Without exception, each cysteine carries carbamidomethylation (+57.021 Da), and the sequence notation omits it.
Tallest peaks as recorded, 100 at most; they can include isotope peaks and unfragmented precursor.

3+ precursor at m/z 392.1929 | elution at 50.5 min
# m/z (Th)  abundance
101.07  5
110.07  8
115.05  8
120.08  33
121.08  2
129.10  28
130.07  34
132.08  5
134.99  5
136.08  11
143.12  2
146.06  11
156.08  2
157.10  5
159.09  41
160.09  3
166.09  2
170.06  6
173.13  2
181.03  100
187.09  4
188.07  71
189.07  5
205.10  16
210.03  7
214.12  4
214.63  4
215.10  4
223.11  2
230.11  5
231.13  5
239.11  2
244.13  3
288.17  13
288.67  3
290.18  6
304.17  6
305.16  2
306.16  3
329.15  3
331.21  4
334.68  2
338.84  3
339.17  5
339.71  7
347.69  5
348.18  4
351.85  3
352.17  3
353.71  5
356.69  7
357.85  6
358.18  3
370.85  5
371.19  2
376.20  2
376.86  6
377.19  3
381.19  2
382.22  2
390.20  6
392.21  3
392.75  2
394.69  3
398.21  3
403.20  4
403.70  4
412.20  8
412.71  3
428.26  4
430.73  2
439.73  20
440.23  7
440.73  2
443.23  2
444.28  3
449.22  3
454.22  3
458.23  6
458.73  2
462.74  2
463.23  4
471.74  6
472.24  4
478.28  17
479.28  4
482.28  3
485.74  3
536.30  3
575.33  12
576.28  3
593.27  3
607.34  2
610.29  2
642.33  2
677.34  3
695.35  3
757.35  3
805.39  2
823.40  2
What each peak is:
- 205.10: y1
- 352.17: y2
- 115.05: b2
- 214.12: b3
- 329.15: b4
- 695.35: b7
- 348.18: b7 2+
- 823.40: b8
- 412.20: b8 2+
- 485.74: b9 2+
- 187.09: y1-H2O
- 576.28: b6-H2O
- 677.34: b7-H2O
- 339.17: b7-H2O 2+
- 805.39: b8-H2O
- 403.20: b8-H2O 2+
- 403.70: b8-NH3 2+
- 381.19: internal DKH
- 101.07: Imm-Q
- 110.07: Imm-H
- 120.08: Imm-F
- 159.09: Imm-W
- 121.08: Imm-F 13C
- 160.09: Imm-W 13C
- 412.71: b8 2+ 13C
Proposed peptides: {"GGVDKHTQFW": 0.99}
PTMs: none
Calculated mass: 1173.5567 Da
Precursor error: +0.1 ppm
Intensity explained: 24%
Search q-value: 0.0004
Taxon: Homo sapiens
Precursor neutral mass: 1173.557 Da

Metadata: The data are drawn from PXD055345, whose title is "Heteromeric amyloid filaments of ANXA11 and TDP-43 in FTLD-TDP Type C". The sample was sourced from Homo sapiens. Sample details: material: prefrontal cortex, sarkosyl-insoluble filament extract; clinical group: FTLD-TDP type C; extract: sarkosyl-insoluble, chymotrypsin digest; fraction: 3. Protein digestion was performed with chymotrypsin. Instrument = Q Exactive Plus; fragmentation = HCD.